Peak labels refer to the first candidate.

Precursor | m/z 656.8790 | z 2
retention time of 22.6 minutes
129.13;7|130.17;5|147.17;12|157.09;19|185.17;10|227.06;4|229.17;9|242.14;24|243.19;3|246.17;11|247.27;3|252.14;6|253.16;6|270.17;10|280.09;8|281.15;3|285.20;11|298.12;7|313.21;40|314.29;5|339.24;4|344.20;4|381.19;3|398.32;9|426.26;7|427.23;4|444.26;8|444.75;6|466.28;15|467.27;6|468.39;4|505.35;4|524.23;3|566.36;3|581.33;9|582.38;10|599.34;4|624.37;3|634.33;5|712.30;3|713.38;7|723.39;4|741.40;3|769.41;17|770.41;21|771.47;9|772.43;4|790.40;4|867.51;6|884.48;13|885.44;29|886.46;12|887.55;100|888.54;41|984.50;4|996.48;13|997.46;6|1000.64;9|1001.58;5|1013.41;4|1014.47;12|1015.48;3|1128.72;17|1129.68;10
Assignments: y1 at 147.17; y2 at 246.17; y6 at 634.33; y9 at 887.55; y9 2+ at 444.26; y10 at 1000.64; y12 at 1128.72; b2 at 185.17; b3 at 242.14; b4 at 313.21; b5 at 426.26; y1-H2O at 129.13; y2-NH3 at 229.17; a2 at 157.09; a4 at 285.20; a5 at 398.32; y9 M+1 at 888.54; y10 M+1 at 1001.58; y12 M+1 at 1129.68
Plausible peptides:
1) AIGALPGVEATSVK: almost certain
Modifications: none | Molecular formula: C58H101N15O19 | Precursor error: +2.8 ppm | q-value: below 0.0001 | Protein: Large ribosomal subunit protein uL4 (rpl4, A9A5J3) | Residues: 216-229 | Organism: Nitrosopumilus maritimus | Neutral mass: 1311.743 Da | Residues the ladder does not order: A1-I2, P6-V8, E9-S12

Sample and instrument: Sample species: Nitrosopumilus maritimus SCM1. The sample: strain: SCM1; material: whole cells; medium: trace metal clean medium with 1 mM ammonia. Proteolysis: trypsin. Tandem mass spectra were obtained on Orbitrap Fusion. Fragment m/z values are accurate only to about 0.5.